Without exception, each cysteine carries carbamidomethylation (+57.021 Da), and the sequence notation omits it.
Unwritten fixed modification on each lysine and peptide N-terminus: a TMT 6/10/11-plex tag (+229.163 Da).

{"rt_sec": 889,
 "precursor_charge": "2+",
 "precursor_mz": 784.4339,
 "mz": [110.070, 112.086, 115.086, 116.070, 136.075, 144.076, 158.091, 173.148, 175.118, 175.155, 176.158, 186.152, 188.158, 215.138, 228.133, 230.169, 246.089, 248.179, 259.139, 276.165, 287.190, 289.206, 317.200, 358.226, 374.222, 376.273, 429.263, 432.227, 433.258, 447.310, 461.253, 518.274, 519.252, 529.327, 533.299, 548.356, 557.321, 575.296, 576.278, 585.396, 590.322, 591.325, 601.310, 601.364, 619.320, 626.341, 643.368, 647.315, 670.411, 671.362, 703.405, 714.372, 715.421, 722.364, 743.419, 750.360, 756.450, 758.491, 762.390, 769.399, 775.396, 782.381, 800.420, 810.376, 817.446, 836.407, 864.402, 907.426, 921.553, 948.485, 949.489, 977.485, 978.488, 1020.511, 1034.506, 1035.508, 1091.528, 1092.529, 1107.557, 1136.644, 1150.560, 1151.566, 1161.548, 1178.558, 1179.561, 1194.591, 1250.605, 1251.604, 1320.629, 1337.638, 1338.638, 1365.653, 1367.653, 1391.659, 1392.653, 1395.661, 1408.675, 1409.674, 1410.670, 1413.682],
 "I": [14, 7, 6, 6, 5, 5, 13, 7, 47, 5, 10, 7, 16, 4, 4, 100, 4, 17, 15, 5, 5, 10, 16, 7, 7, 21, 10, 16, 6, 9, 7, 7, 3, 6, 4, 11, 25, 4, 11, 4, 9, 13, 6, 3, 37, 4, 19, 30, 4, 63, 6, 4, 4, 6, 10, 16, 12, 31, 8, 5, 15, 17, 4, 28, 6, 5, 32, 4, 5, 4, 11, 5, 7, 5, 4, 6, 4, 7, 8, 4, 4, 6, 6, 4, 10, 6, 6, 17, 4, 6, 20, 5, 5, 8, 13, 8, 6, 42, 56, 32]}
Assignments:
m/z 376.273: y1
m/z 447.310: y2
m/z 548.356: y3
m/z 758.491: y5
m/z 921.553: y6
m/z 1136.644: y9
m/z 626.341: y10++
m/z 317.200: b1
m/z 432.227: b2
m/z 519.252: b3
m/z 576.278: b4
m/z 647.315: b5
m/z 810.376: b6
m/z 907.426: b7
m/z 1020.511: b8
m/z 289.206: a1
m/z 619.320: a5
m/z 782.381: a6
m/z 136.075: Imm-Y
m/z 230.169: whole tag
Proposed peptide: SDSGAYPLTAK
Confidence: 0.99
Not ruled out: n/a
Molecular formula: C64[13C]8H116N14[15N]2O22
Precursor mass error: -8.1 ppm
Backbone bonds with an ion: 10 of 10
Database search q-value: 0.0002
Neutral mass: 1566.853 Da
Residues whose order the peaks leave open: none

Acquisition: Protein cleavage by trypsin. Peptides were fragmented with HCD.